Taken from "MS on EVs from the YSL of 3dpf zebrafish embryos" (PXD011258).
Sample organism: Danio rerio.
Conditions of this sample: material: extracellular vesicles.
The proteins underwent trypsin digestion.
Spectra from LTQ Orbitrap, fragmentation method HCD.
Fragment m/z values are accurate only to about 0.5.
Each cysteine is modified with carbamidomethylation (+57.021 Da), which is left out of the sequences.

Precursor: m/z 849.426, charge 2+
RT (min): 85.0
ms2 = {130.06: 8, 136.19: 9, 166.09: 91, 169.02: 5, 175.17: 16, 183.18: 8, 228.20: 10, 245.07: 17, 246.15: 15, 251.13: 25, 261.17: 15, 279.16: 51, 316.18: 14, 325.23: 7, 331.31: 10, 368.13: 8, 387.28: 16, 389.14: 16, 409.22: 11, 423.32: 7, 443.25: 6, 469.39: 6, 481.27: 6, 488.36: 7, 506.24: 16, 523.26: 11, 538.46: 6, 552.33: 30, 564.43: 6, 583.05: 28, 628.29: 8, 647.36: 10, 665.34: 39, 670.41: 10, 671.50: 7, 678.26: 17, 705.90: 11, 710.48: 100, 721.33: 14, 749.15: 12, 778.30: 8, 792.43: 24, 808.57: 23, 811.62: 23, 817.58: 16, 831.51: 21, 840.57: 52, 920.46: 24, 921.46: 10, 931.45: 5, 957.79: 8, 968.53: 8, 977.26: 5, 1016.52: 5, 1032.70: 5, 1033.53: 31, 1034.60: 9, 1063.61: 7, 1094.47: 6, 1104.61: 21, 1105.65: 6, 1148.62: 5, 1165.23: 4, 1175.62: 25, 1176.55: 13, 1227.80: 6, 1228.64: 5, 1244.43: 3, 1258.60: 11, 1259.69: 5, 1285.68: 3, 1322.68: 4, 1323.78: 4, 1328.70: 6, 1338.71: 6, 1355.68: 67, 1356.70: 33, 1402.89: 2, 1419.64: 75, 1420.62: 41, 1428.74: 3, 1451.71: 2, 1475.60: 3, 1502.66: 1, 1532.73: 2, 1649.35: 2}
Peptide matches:
  (fo)-HIPM(ox)AALQAGFNVER (good)
PTMs: formylation on the N-terminus and oxidation on M4; Calculated monoisotopic mass: 1696.8355 Da; Explained intensity: 54%; Bond coverage: 10 of 14; From protein: Vitellogenin 2 (vtg2, Q1MTC4); Organism: Danio rerio; Measured neutral mass: 1696.837 Da; Residues whose order the peaks leave open: G10-E14
Ion assignments: 166.09 [b1]; 175.17 [y1]; 251.13 [a2]; 261.17 [b2-H2O]; 279.16 [b2]; 506.24 [b4-NH3]; 523.26 [b4]; 647.36 [b6-H2O or y5-NH3]; 665.34 [b6]; 710.48 [y13++]; 721.33 [y6]; 778.30 [b7]; 792.43 [y7]; 840.57 [prec-H2O++]; 920.46 [y8]; 921.46 [y8 isotope]; 1033.53 [y9]; 1104.61 [y10]; 1105.65 [y10 isotope]; 1175.62 [y11]; 1176.55 [y11 isotope]; 1322.68 [y12]; 1323.78 [y12 isotope]; 1419.64 [y13]; 1420.62 [y13 isotope]; 1532.73 [y14]